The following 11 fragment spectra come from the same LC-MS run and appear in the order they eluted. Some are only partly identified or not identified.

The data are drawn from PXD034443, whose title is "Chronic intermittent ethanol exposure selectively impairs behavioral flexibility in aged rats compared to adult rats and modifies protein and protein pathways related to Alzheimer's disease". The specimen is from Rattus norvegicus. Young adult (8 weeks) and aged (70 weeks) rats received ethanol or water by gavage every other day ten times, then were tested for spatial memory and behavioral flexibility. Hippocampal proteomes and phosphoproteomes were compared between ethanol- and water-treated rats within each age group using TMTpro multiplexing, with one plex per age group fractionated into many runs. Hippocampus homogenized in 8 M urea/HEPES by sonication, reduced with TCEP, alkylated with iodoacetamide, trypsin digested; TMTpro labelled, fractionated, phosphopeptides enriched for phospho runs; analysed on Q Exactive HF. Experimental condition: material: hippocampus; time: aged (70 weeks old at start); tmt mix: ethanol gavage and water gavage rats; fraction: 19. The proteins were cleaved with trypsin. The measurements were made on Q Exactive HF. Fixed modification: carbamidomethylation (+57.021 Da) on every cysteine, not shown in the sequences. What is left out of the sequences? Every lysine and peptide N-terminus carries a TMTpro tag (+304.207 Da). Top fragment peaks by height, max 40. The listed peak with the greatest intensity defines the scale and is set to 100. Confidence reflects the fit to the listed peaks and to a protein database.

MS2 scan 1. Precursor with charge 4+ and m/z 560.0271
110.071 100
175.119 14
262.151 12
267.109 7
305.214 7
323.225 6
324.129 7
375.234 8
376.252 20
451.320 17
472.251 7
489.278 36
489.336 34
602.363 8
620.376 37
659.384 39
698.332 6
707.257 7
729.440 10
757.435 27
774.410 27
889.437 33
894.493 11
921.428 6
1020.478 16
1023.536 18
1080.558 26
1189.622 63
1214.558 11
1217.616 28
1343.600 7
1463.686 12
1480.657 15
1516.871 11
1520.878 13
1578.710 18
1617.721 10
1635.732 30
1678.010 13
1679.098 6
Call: AIMHHEGHMDDGLNLSR
Assignment confidence: firm, 99%
Cleavages seen: 16 of 16
Observed mass: 2236.079 Da
Explained peaks:
Imm-H	110.07
y1	175.12
y2	262.15
internal HE	267.11
whole tag	305.21
internal HEG	324.13
y3	375.23
b1	376.25
y4-17	472.25
y4	489.28
b2	489.34
y5	602.36
b3	620.38
y6	659.38
a4	729.44
b4	757.44
y7	774.41
y8	889.44
b5	894.49
y9	1020.48
b6	1023.54
b7	1080.56
a8	1189.62
y11	1214.56
b8	1217.62
y12	1343.60
b10	1463.69
y13	1480.66
b11	1578.71
y14	1617.72
b12	1635.73

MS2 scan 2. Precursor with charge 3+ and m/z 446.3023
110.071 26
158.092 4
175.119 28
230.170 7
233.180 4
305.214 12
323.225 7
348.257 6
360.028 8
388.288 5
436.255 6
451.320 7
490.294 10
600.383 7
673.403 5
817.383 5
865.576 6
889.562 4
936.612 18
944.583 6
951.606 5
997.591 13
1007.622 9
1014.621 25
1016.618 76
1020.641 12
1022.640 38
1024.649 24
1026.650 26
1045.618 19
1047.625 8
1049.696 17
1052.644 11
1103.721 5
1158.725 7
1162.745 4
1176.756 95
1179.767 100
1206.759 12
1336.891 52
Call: KGAALIR
Assignment confidence: fair, 80%
Alternatives: KGAAILR, speculative, 5%
Mass alone cannot separate the I and L versions.
Observed mass: 1335.885 Da
Explained peaks under the best match:
y1-17	158.09
y1	175.12
whole tag	305.21
y6	600.38
b3	865.58
b4	936.61
b5	1049.70
parent	1336.89

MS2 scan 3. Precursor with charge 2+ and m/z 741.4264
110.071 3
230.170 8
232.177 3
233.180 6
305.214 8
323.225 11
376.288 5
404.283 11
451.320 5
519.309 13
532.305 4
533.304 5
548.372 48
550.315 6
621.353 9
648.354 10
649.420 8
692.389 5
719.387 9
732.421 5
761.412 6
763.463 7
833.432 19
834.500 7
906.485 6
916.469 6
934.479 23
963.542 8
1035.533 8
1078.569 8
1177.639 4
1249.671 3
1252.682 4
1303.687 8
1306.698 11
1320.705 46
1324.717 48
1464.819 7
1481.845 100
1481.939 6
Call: VDEANTPK
Assignment confidence: firm, 99%
Cleavages seen: 7 of 7
Observed mass: 1480.838 Da
Explained peaks:
whole tag	305.21
a1	376.29
b1	404.28
y1	451.32
b2	519.31
y2	548.37
b3	648.35
y3	649.42
b4	719.39
parent-18^2+	732.42
y4	763.46
b5	833.43
y5	834.50
a6	906.49
b6-18	916.47
b6	934.48
y6	963.54
y7	1078.57
parent	1481.85

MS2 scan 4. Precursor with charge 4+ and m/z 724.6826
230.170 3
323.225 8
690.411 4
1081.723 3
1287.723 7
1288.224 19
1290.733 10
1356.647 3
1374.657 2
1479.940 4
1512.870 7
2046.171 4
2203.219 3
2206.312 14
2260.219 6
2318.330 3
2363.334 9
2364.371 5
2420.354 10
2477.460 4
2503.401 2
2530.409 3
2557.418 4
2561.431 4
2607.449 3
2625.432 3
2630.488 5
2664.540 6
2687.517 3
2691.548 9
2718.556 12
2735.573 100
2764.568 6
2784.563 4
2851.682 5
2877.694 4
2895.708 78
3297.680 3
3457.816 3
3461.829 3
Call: NLGTPTSSTPRPSITPTKK
Assignment confidence: good, 90%
Cleavages seen: 5 of 18
Observed mass: 2894.701 Da
Explained peaks:
b4	690.41
y4	1081.72
y8	1479.94
y15	2206.31
y17	2364.37
y18	2477.46
parent	2895.71

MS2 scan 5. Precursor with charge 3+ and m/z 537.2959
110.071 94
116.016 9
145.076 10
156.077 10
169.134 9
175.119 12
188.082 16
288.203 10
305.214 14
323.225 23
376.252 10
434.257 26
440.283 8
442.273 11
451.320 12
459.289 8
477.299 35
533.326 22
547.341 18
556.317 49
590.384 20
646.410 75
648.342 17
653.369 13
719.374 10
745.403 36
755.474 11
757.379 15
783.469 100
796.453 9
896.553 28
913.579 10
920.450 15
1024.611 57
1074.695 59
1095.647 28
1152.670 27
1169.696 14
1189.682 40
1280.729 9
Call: ATLTGGSATEELR
Assignment confidence: good, 90%
Cleavages seen: 5 of 12
Observed mass: 1608.866 Da
Explained peaks:
y1	175.12
y2	288.20
whole tag	305.21
b1	376.25
b2-18	459.29
b2	477.30
b3	590.38

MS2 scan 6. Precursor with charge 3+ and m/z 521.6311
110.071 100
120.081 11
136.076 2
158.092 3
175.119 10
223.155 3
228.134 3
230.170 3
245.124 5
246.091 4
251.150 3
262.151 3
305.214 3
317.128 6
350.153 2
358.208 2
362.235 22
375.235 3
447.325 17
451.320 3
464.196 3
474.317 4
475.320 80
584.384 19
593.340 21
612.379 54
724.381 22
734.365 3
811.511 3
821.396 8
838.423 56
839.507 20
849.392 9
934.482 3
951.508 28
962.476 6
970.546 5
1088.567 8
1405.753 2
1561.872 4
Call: GLHLNMAFISR
Assignment confidence: firm, 99%
Cleavages seen: 9 of 10
Observed mass: 1561.871 Da
Explained peaks:
Imm-H	110.07
Imm-F	120.08
y1-17	158.09
y1	175.12
internal LH-28	223.16
internal LN	228.13
y2-17	245.12
internal NM	246.09
internal LH	251.15
y2	262.15
whole tag	305.21
internal NMA	317.13
internal MAF	350.15
y3-17	358.21
b1	362.24
y3	375.24
a2	447.33
internal NMAF	464.20
b2	475.32
a3	584.38
y5	593.34
b3	612.38
y6	724.38
a5	811.51
y7-17	821.40
y7	838.42
b5	839.51
y8-17	934.48
y8	951.51
b6	970.55
y9	1088.57

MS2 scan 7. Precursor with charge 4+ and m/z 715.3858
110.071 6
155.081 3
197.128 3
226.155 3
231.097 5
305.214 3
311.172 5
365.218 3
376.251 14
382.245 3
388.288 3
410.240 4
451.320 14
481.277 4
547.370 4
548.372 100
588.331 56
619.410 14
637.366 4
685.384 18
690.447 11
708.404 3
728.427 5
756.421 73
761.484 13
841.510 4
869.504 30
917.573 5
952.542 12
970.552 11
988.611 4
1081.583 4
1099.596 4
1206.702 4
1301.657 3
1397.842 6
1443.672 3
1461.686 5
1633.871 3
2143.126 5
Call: APDPAITESDCPGVGVAGVAAAPK
Assignment confidence: firm, 99%
Cleavages seen: 16 of 23
Observed mass: 2857.514 Da
Explained peaks:
internal PG	155.08
internal TE	231.10
whole tag	305.21
internal PGVG	311.17
b1	376.25
internal PGVGV	410.24
y1	451.32
internal PGVGVA	481.28
y2	548.37
b3	588.33
y3	619.41
b4	685.38
y4	690.45
a5	728.43
b5	756.42
y5	761.48
a6	841.51
b6	869.50
y7	917.57
b7-18	952.54
b7	970.55
y8	988.61
b8-18	1081.58
b8	1099.60
b10	1301.66
y13	1397.84
b11-18	1443.67
b11	1461.69

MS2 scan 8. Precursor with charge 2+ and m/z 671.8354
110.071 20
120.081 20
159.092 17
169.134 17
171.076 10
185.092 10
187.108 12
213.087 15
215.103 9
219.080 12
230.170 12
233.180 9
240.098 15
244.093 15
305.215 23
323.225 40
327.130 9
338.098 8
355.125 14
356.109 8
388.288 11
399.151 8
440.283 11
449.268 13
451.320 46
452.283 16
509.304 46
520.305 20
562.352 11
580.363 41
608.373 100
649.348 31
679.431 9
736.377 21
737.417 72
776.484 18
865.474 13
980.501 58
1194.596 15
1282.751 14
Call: none found
Observed mass: 1341.656 Da

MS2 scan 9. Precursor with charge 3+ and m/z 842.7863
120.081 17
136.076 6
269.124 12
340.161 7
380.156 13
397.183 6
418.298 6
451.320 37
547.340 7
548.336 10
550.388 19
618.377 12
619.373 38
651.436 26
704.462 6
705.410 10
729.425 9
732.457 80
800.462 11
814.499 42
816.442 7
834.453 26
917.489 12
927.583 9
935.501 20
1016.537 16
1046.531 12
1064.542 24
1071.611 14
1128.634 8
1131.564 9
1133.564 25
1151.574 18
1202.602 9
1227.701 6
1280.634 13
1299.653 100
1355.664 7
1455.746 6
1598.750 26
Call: SGVALPGNAGVPADSEAGLLEAAR
Assignment confidence: good, 90%
Cleavages seen: 11 of 23
Observed mass: 2525.337 Da
Explained peaks:
internal PGN	269.12
internal PGNA	340.16
internal PGNAG	397.18
b3	548.34
b4	619.37
a5	704.46
y7	729.43
b5	732.46
y8	800.46
y10	1016.54
b9	1071.61
b10	1128.63
y11	1131.56
y12	1202.60
b11	1227.70
y13	1299.65
y15	1455.75
Probably co-isolated: LEASETESFGNEIYTVK [z=3] - y1 451.32, b2 547.34, y2 550.39, b3 618.38, y3 651.44, b4 705.41, y4 814.50, b5 834.45, y5 927.58, b6 935.50, b7 1064.54, b8 1151.57, b10 1355.66, b12 1598.75

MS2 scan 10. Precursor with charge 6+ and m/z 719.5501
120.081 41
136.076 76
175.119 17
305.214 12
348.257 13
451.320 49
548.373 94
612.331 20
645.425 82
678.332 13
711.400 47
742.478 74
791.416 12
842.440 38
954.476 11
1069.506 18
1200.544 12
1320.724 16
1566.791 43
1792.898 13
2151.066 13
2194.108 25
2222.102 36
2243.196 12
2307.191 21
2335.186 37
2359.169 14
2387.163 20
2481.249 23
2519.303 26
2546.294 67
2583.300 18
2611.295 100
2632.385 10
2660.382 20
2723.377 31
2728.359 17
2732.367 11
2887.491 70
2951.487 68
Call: TPGRPLSSYGMDSRPPM[Oxidation]AIFELLDYIVNEPPPK
Assignment confidence: fair, 80%
Alternatives: TPGRPLSSYGM[Oxidation]DSRPPMAIFELLDYIVNEPPPK, speculative, 5%
Localization is not certain.
Observed mass: 4311.257 Da
Explained peaks under the best match:
Imm-F	120.08
Imm-Y	136.08
whole tag	305.21
y1	451.32
y2	548.37
y3	645.43
y4	742.48
b10	1320.72
b12	1566.79
b14-17	1792.90
b17	2151.07
a18	2194.11
b18	2222.10
a19	2307.19
b19	2335.19
a21	2583.30
b21	2611.30
b22-64	2660.38

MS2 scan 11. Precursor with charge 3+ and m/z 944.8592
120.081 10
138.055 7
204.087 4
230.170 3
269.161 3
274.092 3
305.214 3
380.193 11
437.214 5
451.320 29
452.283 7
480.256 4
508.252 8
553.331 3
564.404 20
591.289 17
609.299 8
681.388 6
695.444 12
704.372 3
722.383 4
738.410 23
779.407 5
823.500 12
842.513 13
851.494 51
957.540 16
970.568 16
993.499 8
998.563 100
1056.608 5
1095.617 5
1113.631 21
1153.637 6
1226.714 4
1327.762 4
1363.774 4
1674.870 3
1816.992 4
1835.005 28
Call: FTQGLFPPGQGATIGVDFMIK
Assignment confidence: firm, 99%
Cleavages seen: 16 of 20
Observed mass: 2831.556 Da
Explained peaks:
Imm-F	120.08
whole tag	305.21
internal PPGQ	380.19
internal PPGQG	437.21
y1	451.32
b1	452.28
internal PPGQGA	508.25
b2	553.33
y2	564.40
b3	681.39
y3	695.44
b4	738.41
a5	823.50
y4	842.51
b5	851.49
y5	957.54
a6	970.57
b6	998.56
y6	1056.61
b7	1095.62
y7	1113.63
y8	1226.71
y9	1327.76
y15-18	1816.99
y15	1835.01